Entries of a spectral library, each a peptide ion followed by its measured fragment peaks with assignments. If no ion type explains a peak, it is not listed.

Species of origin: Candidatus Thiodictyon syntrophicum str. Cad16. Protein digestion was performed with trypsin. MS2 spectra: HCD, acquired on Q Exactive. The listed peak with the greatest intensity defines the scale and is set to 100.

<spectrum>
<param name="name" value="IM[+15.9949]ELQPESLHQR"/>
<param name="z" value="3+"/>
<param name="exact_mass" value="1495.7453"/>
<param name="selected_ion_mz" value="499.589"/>
<mz_values>1107.590 994.508 866.447 849.423 769.393 640.352 631.310 567.311 553.320 536.289 503.250 489.245 488.751 440.236 433.727 390.169 371.192 353.180 326.170 320.679 314.133 303.178 277.084 261.126 259.074 249.090 242.149 227.102 220.621 209.092 199.107 197.128 175.119</mz_values>
<intensity_values>3 4 100 5 9 46 4 5 11 3 4 20 13 25 27 35 3 5 13 3 3 17 18 19 3 4 6 16 6 3 10 14 12</intensity_values>
<ion>"y9" "y8" "y7" "y7-NH3" "y6" "y5" "b5" "b5-CH4SO" "y4" "y4-NH3" "b4" "y8-NH3²⁺" "y8-H2O²⁺" "y3" "y7²⁺" "b3" "int. ELQ" "int. ELQ-H2O" "b3-CH4SO" "y5²⁺" "int. PES" "y2" "int. M[+15.9949]E" "b2" "int. M[+15.9949]E-H2O" "int. M[+15.9949]E-CO" "int. LQ" "int. PE" "y3²⁺" "int. PE-H2O" "int. PE-CO" "b2-CH4SO" "y1"</ion>
</spectrum>
ID confidence: firm, 99%

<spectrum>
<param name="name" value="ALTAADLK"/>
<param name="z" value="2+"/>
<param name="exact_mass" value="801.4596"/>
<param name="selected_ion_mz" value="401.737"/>
<mz_values>618.344 517.299 446.260 375.224 359.156 260.196 258.109 215.139 187.144 185.129 173.092 157.134 155.082 147.113 145.097 129.102</mz_values>
<intensity_values>81 23 11 11 9 56 10 10 12 30 30 100 8 14 6 26</intensity_values>
<ion>"y6" "y5" "y4" "y3" "int. TAAD" "y2" "int. AAD" "int. LT" "int. LT-CO" "b2" "int. TA" "a2" "int. TA-H2O" "y1" "int. TA-CO" "y1-H2O"</ion>
</spectrum>
ID confidence: firm, 99%